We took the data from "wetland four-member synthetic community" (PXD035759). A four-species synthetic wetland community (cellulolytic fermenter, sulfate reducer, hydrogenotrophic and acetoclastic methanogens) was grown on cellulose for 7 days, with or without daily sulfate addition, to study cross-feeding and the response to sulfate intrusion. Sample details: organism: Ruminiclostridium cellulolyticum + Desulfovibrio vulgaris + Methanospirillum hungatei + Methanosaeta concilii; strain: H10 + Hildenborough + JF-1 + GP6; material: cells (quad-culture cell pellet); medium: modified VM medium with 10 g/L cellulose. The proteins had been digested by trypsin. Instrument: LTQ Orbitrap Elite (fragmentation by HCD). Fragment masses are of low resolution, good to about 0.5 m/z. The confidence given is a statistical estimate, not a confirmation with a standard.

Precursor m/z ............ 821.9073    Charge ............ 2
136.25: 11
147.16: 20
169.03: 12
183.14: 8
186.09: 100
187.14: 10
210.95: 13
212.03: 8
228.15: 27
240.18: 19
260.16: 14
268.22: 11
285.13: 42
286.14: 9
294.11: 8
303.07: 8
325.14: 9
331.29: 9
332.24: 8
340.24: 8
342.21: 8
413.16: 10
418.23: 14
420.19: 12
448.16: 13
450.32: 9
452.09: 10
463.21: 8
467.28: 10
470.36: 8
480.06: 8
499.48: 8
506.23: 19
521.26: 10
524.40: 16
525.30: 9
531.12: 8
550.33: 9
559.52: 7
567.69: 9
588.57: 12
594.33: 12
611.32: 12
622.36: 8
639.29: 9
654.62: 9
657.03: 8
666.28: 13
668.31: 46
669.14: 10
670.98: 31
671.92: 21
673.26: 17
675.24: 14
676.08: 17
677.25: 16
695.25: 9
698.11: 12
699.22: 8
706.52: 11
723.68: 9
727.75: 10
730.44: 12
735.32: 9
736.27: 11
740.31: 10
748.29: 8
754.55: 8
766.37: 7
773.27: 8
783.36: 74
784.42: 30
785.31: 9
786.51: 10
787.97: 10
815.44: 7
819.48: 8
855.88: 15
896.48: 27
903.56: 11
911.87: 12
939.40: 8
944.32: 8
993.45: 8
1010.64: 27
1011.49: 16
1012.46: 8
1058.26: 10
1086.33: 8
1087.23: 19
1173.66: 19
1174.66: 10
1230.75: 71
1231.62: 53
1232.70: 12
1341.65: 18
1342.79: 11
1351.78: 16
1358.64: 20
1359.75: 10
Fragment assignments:
| m/z | ion |
|---|---|
| 147.16 | y1 +K |
| 260.16 | y2 +L |
| 524.40 | y4 +TY |
| 611.32 | y5 +S |
| 668.31 | y6 +G |
| 783.36 | y7 +N[Deamidated] |
| 896.48 | y8 +I |
| 1010.64 | y9 +N |
| 1173.66 | y10 +Y |
| 1230.75 | y11 +G |
| 1358.64 | y12 +Q |
| 786.51 | y14^2+ +NV |
| 186.09 | b2 +AN |
| 285.13 | b3 +V |
| 413.16 | b4 +Q |
| 470.36 | b5 +G |
| 594.33 | y5-NH3 |
| 766.37 | y7-NH3 |
| 993.45 | y9-NH3 |
| 1341.65 | y12-NH3 |
| 670.98 | y12-H2O^2+ |
| 169.03 | b2-NH3 |
| 268.22 | b3-NH3 |
| 669.14 | y6 13C |
| 784.42 | y7 13C |
| 1011.49 | y9 13C |
| 1174.66 | y10 13C |
| 1231.62 | y11 13C |
| 1342.79 | y12-NH3 13C |
| 1359.75 | y12 13C |
Plausible peptides:
- ANVQGYNIN[Deamidated]GSTYLK, 98%
Modified residues: deamidation on N9
Chemical formula: C72H111N19O25
Calculated monoisotopic mass: 1641.7999 Da
Mass error: +0.1 ppm
Cleavages seen: 13 of 14
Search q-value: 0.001
Observed mass: 1641.800 Da
Order not shown by the fragments: T12-Y13